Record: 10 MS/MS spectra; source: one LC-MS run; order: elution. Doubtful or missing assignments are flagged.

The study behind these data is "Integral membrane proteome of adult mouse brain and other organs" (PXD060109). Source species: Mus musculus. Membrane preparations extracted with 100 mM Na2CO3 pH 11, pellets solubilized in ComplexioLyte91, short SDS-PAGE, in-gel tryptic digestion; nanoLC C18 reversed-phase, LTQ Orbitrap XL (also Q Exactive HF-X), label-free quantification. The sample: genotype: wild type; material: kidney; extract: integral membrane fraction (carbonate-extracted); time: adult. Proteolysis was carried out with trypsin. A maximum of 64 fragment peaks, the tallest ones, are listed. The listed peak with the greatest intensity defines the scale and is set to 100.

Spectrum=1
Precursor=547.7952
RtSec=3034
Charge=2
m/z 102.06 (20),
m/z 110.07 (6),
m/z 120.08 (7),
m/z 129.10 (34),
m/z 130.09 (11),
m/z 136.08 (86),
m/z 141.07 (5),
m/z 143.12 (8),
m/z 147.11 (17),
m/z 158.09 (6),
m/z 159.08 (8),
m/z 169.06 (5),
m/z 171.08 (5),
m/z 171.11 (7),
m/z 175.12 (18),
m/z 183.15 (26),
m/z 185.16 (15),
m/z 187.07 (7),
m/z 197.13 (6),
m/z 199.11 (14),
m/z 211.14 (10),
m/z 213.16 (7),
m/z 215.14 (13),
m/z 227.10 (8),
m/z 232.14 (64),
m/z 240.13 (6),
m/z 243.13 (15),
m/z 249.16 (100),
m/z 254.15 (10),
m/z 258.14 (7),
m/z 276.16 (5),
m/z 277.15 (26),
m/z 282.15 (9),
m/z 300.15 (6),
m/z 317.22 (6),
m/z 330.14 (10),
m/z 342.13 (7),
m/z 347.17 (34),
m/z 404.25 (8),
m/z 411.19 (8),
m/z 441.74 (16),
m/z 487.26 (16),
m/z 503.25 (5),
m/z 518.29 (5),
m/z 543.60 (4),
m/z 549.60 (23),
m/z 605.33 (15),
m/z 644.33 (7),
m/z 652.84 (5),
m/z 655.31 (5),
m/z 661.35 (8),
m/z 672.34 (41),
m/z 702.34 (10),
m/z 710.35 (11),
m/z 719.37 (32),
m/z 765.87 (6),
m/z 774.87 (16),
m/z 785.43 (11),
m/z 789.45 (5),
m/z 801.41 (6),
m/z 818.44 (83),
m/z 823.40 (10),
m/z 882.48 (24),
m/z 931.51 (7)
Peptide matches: {"YIVNSNSGIK": "99%"}
Peaks accounted for:
y1+: 147.11
y3+: 317.22
y4+: 404.25
y5+: 518.29
y6+: 605.33
y7+: 719.37
y8+: 818.44
y9+: 931.51
b2+: 277.15
y1-H2O+: 129.10
y1-NH3+: 130.09
y7-NH3+: 702.34
y8-NH3+: 801.41
a2+: 249.16
internal SGI-H2O: 240.13
internal SGI: 258.14
immonium Y: 136.08
Likely interfering peptide: IVPIGQPSQR [z=2] - y1+ 175.12, b2+ 213.16, y4+ 487.26, y6+ 672.34, y7+ 785.43, y8+ 882.48

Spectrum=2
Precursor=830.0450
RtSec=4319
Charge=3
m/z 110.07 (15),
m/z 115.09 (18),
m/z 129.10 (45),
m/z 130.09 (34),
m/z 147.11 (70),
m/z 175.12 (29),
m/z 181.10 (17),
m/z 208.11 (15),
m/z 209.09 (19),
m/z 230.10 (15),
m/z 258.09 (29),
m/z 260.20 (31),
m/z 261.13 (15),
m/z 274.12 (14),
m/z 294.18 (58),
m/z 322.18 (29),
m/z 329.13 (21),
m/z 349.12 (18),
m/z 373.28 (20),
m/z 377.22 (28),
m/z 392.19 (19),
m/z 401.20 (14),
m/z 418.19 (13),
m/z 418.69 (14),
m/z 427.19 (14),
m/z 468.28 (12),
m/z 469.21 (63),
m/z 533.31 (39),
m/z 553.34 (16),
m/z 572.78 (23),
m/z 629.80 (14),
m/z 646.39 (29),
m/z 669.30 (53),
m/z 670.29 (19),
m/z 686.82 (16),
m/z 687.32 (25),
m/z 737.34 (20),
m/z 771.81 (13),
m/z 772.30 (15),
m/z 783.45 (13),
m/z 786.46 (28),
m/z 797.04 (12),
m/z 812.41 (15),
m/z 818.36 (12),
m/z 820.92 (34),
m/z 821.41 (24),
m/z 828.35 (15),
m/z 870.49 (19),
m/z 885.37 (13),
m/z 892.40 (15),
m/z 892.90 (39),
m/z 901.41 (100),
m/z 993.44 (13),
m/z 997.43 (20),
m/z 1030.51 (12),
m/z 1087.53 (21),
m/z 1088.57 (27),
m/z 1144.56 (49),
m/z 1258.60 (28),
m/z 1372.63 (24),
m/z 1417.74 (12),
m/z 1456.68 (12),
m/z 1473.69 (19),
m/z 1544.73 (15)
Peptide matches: {"QPIM[Oxidation]SNPC[Carbamidomethyl]ATNNGGC[Carbamidomethyl]SHLC[Carbamidomethyl]LIK": "99%"}
Peaks accounted for:
y1+: 147.11
y2+: 260.20
y3+: 373.28
y4+: 533.31
y5+: 646.39
y6+: 783.45
y7+: 870.49
y8+: 1030.51
y9+: 1087.53
y10+: 1144.56
y10++: 572.78
y11+: 1258.60
y11++: 629.80
y12+: 1372.63
y12++: 686.82
y13+: 1473.69
y13++: 737.34
y14+: 1544.73
y16++: 901.41
b6+: 687.32
y1-H2O+: 129.10
y1-NH3+: 130.09
y13-NH3+: 1456.68
y16-H2O++: 892.40
y16-NH3++: 892.90
y18-NH3++: 993.44
b2-H2O+: 208.11
b2-NH3+: 209.09
b3-NH3+: 322.18
b4-NH3+: 469.21
b6-H2O+: 669.30
b6-NH3+: 670.29
b9-H2O+: 997.43
internal PC[Carbamidomethyl]-CO: 230.10
internal PC[Carbamidomethyl]: 258.09
internal IM[Oxidation]: 261.13
internal LC[Carbamidomethyl]: 274.12
internal PC[Carbamidomethyl]A: 329.13
internal M[Oxidation]SN: 349.12
immonium H: 110.07

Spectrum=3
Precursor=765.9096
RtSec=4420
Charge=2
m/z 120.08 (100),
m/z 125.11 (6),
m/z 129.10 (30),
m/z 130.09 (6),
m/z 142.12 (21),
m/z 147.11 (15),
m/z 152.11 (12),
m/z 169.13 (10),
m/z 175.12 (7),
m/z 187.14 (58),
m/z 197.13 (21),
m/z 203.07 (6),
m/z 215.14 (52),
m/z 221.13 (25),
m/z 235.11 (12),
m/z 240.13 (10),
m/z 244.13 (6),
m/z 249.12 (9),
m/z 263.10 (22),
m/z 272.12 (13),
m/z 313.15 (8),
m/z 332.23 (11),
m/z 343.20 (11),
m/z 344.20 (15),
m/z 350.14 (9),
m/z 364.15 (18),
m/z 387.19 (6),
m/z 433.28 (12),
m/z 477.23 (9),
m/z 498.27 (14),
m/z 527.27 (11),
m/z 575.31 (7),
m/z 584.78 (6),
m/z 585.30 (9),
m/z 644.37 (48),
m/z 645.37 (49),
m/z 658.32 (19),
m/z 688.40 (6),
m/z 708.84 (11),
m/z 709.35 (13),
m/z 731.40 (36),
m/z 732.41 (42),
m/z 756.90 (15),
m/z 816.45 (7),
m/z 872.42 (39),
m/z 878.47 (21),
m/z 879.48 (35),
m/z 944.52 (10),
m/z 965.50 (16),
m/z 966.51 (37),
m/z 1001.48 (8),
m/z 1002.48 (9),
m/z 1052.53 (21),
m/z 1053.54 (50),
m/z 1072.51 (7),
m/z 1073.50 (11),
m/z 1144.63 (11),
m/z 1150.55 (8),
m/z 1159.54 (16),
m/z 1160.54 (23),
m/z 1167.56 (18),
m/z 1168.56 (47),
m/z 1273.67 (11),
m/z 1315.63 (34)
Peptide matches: {"EKESLQQLAEVTR": "90%"}
Peaks accounted for:
y1+: 175.12
y5+: 575.31
y6+: 688.40
y7+: 816.45
y8+: 944.52
y10+: 1144.63
y11+: 1273.67
b3+: 387.19
b2-H2O+: 240.13
parent-H2O++: 756.90
Likely interfering peptide: LTFDSSFSPNTGKK [z=2] - y1+ 147.11, b2+ 215.14, y3+ 332.23, y4+ 433.28, b4+ 477.23, y6+ 644.37, y7+ 731.40, y8+ 878.47, y9+ 965.50, y10+ 1052.53, y11+ 1167.56

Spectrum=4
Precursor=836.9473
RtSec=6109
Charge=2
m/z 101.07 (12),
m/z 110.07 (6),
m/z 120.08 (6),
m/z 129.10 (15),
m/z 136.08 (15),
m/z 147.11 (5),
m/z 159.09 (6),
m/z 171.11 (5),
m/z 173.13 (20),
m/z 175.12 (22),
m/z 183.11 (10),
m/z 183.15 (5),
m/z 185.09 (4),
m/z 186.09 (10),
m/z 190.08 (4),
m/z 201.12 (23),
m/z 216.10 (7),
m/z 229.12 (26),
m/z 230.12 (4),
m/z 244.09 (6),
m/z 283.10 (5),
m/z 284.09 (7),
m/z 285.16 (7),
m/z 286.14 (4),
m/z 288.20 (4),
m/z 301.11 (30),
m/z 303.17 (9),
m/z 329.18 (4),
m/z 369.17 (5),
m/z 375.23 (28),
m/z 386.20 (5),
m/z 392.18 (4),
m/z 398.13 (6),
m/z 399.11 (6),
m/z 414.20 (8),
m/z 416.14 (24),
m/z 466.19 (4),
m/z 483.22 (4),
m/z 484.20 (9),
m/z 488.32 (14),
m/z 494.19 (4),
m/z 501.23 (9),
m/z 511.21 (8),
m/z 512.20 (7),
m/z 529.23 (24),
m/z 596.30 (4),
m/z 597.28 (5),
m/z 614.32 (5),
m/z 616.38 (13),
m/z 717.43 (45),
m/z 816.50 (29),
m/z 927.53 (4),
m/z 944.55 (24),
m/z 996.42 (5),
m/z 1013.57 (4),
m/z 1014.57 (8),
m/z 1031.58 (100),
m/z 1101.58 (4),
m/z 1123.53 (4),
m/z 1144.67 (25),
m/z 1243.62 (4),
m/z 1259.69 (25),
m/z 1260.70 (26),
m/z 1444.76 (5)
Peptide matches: {"IDGQDISQVTQISLR": "99%"}
Peaks accounted for:
y1+: 175.12
y2+: 288.20
y3+: 375.23
y4+: 488.32
y5+: 616.38
y6+: 717.43
y7+: 816.50
y8+: 944.55
y9+: 1031.58
y10+: 1144.67
y11+: 1259.69
b2+: 229.12
b3+: 286.14
b4+: 414.20
b5+: 529.23
y8-NH3+: 927.53
y9-H2O+: 1013.57
b5-H2O+: 511.21
b5-NH3+: 512.20
a2+: 201.12
a4+: 386.20
a5+: 501.23
internal GQ: 186.09
internal SQ: 216.10
internal TQ: 230.12
internal QD: 244.09
internal DGQ: 301.11
internal ISQ: 329.18
internal DGQD: 416.14
immonium Q: 101.07
y11+ 13C: 1260.70

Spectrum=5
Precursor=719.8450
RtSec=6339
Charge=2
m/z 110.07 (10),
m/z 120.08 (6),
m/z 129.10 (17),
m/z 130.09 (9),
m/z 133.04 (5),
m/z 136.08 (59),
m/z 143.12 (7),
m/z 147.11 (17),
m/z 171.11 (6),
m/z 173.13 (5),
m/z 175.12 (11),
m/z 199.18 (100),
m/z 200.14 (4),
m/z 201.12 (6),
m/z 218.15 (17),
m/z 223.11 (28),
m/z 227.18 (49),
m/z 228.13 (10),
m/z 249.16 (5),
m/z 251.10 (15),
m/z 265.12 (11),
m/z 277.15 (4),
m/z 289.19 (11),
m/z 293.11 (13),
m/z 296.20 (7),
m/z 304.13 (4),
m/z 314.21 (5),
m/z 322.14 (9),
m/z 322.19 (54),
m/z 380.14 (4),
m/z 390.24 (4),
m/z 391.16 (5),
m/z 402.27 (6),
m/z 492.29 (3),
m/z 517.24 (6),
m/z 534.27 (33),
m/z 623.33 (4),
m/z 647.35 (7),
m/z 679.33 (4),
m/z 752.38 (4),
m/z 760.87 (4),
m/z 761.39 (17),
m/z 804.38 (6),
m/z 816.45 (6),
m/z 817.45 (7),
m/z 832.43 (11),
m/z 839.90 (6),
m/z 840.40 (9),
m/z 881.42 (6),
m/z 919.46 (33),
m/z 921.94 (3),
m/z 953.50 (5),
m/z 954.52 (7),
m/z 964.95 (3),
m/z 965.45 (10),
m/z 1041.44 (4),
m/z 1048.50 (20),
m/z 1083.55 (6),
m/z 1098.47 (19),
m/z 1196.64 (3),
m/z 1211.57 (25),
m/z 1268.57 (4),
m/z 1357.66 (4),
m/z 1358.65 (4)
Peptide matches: {"VAGLGC[Carbamidomethyl]EEMGFLR": "90%"}
Peaks accounted for:
y1+: 175.12
y4+: 492.29
y5+: 623.33
y6+: 752.38
y7+: 881.42
y8+: 1041.44
y9+: 1098.47
y10+: 1211.57
y11+: 1268.57
b2+: 171.11
b3+: 228.13
a2+: 143.12
a3+: 200.14
immonium F: 120.08
immonium C(cam): 133.04
Likely interfering peptide: LLSYASYC[Carbamidomethyl]IEHGDLELAAK [z=3] - y1+ 147.11, y2+ 218.15, b2+ 227.18, y3+ 289.19, b3+ 314.21, y4+ 402.27, y8+ 816.45, y9+ 953.50

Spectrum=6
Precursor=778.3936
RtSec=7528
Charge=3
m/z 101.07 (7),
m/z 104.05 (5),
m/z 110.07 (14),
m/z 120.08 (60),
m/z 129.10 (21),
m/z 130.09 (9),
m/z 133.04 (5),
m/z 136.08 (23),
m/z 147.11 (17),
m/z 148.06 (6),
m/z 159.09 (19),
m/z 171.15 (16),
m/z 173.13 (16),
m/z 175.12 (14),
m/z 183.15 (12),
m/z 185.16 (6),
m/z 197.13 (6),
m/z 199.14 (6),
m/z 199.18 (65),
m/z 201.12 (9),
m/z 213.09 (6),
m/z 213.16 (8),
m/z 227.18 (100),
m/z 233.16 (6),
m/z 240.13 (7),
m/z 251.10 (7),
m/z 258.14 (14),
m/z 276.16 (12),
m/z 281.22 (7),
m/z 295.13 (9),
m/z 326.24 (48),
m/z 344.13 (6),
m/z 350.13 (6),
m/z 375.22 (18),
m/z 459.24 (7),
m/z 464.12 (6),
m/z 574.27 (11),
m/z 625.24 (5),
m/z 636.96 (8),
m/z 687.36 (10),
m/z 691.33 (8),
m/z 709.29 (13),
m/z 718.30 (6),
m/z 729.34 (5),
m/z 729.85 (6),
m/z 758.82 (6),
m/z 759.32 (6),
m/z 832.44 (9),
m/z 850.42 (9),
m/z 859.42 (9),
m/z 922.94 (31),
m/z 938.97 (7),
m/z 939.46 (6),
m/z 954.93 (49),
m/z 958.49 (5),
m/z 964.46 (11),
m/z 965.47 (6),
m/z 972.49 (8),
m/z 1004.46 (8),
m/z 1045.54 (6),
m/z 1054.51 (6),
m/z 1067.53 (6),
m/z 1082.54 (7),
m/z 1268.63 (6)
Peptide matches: {"LLVVPM[Oxidation]DGSHWFTMQTVVEK": "75%", "LLVVPMDGSHWFTM[Oxidation]QTVVEK": "15%"}
The doubt is over which residue is modified.
Peaks accounted for (best match):
y1+: 147.11
y2+: 276.16
y3+: 375.22
y10+: 1268.63
y16++: 954.93
y17++: 1004.46
b2+: 227.18
b3+: 326.24
y1-H2O+: 129.10
y1-NH3+: 130.09
y2-H2O+: 258.14
y8-H2O++: 459.24
y16-CH4SO++: 922.94
a2+: 199.18
internal VV-CO: 171.15
internal TV-CO: 173.13
internal LV-CO: 185.16
internal VP: 197.13
internal VV: 199.14
internal TV: 201.12
internal LV: 213.16
immonium Q: 101.07
immonium M: 104.05
immonium H: 110.07
immonium F: 120.08
immonium W: 159.09

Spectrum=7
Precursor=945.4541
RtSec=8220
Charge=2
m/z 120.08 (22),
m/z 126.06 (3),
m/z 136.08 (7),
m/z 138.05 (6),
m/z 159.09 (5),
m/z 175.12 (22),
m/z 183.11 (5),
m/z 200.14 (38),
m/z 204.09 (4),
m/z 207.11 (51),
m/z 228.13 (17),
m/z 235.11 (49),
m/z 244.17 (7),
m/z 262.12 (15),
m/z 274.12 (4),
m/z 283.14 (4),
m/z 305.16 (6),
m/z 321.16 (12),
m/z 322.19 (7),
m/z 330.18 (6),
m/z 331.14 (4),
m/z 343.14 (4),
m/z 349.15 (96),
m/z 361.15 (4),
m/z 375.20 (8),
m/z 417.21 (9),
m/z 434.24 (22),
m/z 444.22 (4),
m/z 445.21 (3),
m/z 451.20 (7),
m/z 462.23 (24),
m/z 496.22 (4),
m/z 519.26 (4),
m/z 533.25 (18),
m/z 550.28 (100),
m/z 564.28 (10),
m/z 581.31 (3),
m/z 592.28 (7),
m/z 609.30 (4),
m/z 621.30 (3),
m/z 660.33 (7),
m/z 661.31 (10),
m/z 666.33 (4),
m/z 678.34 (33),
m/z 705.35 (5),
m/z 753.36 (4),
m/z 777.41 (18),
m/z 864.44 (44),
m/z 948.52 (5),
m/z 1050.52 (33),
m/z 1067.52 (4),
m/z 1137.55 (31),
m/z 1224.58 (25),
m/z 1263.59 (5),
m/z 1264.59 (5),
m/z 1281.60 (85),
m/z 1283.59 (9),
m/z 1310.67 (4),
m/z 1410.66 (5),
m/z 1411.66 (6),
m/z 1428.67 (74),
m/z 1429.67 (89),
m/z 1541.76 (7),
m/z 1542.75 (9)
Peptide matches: {"SFNIFGSSWSVQPMFR": "99%"}
Peaks accounted for:
y1+: 175.12
y2+: 322.19
y4+: 550.28
y5+: 678.34
y6+: 777.41
y7+: 864.44
y8+: 1050.52
y9+: 1137.55
y10+: 1224.58
y11+: 1281.60
y12+: 1428.67
y13+: 1541.76
b2+: 235.11
b3+: 349.15
b4+: 462.23
b5+: 609.30
b6+: 666.33
b7+: 753.36
y2-NH3+: 305.16
y4-NH3+: 533.25
y5-NH3+: 661.31
y11-H2O+: 1263.59
y12-H2O+: 1410.66
b3-H2O+: 331.14
b4-H2O+: 444.22
b5-NH3+: 592.28
a2+: 207.11
a3+: 321.16
a4+: 434.24
a5+: 581.31
internal NI-CO: 200.14
internal NI: 228.13
internal FN: 262.12
internal SW: 274.12
internal SSW-H2O: 343.14
internal SSW: 361.15
internal FNI: 375.20
immonium F: 120.08
immonium W: 159.09
y11-H2O+ 13C: 1264.59
y12-H2O+ 13C: 1411.66
y12+ 13C: 1429.67
y13+ 13C: 1542.75

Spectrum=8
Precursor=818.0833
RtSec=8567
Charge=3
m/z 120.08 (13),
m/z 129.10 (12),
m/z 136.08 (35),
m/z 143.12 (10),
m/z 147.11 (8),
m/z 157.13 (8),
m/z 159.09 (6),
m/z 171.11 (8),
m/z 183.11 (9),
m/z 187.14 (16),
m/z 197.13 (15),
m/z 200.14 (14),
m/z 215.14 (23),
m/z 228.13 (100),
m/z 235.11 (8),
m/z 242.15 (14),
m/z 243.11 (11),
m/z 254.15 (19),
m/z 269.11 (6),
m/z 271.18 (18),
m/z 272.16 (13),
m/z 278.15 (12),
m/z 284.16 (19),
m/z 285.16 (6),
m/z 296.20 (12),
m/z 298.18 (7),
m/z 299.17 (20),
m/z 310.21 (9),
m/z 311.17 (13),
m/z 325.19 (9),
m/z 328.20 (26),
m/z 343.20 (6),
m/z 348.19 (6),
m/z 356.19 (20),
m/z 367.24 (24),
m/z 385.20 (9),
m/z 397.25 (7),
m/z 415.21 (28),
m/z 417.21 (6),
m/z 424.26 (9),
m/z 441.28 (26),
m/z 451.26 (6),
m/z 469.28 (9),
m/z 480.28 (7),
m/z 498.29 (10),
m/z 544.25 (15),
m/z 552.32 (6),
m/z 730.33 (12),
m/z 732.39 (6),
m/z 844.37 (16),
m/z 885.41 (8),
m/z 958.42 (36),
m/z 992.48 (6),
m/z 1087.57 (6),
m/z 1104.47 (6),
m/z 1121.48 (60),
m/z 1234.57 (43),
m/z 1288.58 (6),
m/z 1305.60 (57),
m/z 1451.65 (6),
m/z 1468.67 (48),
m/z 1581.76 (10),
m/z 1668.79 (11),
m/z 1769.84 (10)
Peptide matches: {"GGLAGLTLTSLYALYNNWEHMK": "99%"}
Peaks accounted for:
y1+: 147.11
y2+: 278.15
y3+: 415.21
y4+: 544.25
y5+: 730.33
y7+: 958.42
y8+: 1121.48
y9+: 1234.57
y10+: 1305.60
y11+: 1468.67
y12+: 1581.76
y13+: 1668.79
y14+: 1769.84
y14++: 885.41
y16++: 992.48
b3+: 228.13
b4+: 299.17
b5+: 356.19
b6+: 469.28
y1-H2O+: 129.10
y8-NH3+: 1104.47
y10-NH3+: 1288.58
y11-NH3+: 1451.65
b6-H2O+: 451.26
b7-H2O+: 552.32
a3+: 200.14
a4+: 271.18
a5+: 328.20
a6+: 441.28
internal GL-CO: 143.12
internal GL: 171.11
internal LT-CO: 187.14
internal LT-H2O: 197.13
internal LT: 215.14
internal YA: 235.11
internal GLA: 242.15
internal GLT-H2O: 254.15
internal HM: 269.11
internal GLT: 272.16
internal AGLT: 343.20
internal LYA: 348.19
immonium Y: 136.08
immonium W: 159.09

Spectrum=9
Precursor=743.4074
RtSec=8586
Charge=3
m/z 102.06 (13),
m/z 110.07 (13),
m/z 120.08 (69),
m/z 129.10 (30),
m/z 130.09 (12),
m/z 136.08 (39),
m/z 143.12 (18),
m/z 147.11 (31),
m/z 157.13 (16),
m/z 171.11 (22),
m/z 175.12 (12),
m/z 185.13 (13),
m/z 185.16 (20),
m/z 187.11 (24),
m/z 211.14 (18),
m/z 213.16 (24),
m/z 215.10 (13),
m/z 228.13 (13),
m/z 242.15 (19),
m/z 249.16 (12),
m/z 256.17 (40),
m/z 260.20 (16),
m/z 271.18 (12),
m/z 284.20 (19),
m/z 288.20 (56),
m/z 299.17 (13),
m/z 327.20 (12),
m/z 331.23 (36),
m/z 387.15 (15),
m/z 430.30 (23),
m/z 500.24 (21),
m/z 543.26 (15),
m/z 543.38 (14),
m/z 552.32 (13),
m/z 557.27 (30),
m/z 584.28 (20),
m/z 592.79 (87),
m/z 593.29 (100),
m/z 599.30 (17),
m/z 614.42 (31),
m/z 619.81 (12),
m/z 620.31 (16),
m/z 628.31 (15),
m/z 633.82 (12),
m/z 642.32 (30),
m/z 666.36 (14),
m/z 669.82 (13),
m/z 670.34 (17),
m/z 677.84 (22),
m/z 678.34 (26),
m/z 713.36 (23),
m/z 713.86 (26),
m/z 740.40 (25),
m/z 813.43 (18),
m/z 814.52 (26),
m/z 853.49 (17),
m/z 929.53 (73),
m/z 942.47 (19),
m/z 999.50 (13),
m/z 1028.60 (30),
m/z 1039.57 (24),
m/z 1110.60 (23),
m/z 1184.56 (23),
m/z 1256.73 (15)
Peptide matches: {"AAIYVSVAETLAWLHSLDIR": "90%"}
Peaks accounted for:
y1+: 175.12
y2+: 288.20
y6+: 740.40
y7+: 853.49
y8+: 1039.57
y9+: 1110.60
b3+: 256.17
y2-NH3+: 271.18
immonium E: 102.06
immonium H: 110.07
immonium Y: 136.08

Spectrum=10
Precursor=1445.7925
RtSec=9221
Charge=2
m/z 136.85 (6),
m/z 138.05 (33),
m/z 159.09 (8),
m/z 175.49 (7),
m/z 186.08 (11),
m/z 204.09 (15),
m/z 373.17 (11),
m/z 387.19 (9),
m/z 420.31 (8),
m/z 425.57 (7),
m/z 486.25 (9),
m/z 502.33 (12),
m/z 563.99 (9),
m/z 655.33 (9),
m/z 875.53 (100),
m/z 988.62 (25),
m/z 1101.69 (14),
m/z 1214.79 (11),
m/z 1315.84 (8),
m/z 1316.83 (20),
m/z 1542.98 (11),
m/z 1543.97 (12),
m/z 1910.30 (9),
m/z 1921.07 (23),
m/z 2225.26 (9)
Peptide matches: {"GTIDVWWLFDDGGLTLLIPYILTLR": "90%"}
Peaks accounted for:
y4+: 502.33
y7+: 875.53
y8+: 988.62
y9+: 1101.69
y10+: 1214.79
y11+: 1315.84
y14+: 1542.98
b4+: 387.19
b5+: 486.25
internal WW: 373.17
immonium W: 159.09
y14+ 13C: 1543.97